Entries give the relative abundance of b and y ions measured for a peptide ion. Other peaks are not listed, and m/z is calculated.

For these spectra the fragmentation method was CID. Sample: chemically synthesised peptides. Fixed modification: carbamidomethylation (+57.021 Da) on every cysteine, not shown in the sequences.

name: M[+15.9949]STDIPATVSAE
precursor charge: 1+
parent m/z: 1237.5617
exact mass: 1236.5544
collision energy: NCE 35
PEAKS
> 564.233 4 (b5)
> 674.336 100 (y7)
> 732.323 5 (b7)
> 787.420 4 (y8)
> 833.371 8 (b8)
> 902.447 3 (y9)
> 932.439 49 (b9)
> 1003.494 2 (y10)
> 1019.471 11 (b10)
> 1090.509 25 (b11)
END

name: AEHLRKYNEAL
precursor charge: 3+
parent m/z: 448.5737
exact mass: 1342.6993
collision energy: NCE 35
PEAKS
> 132.102 6 (y1)
> 201.087 5 (b2)
> 203.139 2 (y2)
> 338.146 6 (b3)
> 369.195 2 (y6^2+)
> 503.788 6 (y8^2+)
> 506.770 14 (b8^2+)
> 571.291 14 (b9^2+)
> 572.317 22 (y9^2+)
> 606.810 100 (b10^2+)
> 607.331 88 (b5)
> 636.838 4 (y10^2+)
END

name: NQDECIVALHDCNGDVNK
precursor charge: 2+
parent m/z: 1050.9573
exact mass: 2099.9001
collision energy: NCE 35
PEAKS
> 358.136 2 (b3)
> 360.224 10 (y3)
> 475.251 1 (y4)
> 487.178 5 (b4)
> 532.273 6 (y5)
> 646.315 6 (y6)
> 647.209 11 (b5)
> 648.288 1 (b11^2+)
> 671.314 2 (y12^2+)
> 727.856 1 (y13^2+)
> 728.303 1 (b12^2+)
> 760.293 8 (b6)
> 785.325 1 (b13^2+)
> 806.346 46 (y7)
> 807.872 17 (y14^2+)
> 813.835 1 (b14^2+)
> 859.361 14 (b7)
> 871.349 6 (b15^2+)
> 872.393 43 (y15^2+)
> 921.373 52 (y8)
> 930.399 35 (b8)
> 993.936 7 (y17^2+)
> 1043.483 4 (b9)
> 1058.432 34 (y9)
> 1171.516 51 (y10)
> 1180.542 23 (b10)
> 1242.553 100 (y11)
> 1295.568 33 (b11)
> 1341.622 51 (y12)
> 1454.706 13 (y13)
> 1455.599 12 (b12)
> 1569.642 8 (b13)
> 1614.736 10 (y14)
> 1626.664 4 (b14)
> 1741.690 25 (b15)
> 1743.779 6 (y15)
> 1840.759 14 (b16)
> 1858.806 4 (y16)
> 1954.802 1 (b17)
END

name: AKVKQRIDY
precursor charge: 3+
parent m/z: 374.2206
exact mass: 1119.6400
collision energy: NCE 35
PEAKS
> 182.081 27 (y1)
> 200.139 9 (b2)
> 297.108 5 (y2)
> 299.208 4 (b3)
> 347.680 3 (y5^2+)
> 356.235 18 (b6^2+)
> 411.727 10 (y6^2+)
> 412.777 6 (b7^2+)
> 427.303 3 (b4)
> 461.261 93 (y7^2+)
> 470.290 100 (b8^2+)
> 525.309 35 (y8^2+)
> 566.293 3 (y4)
> 694.352 8 (y5)
END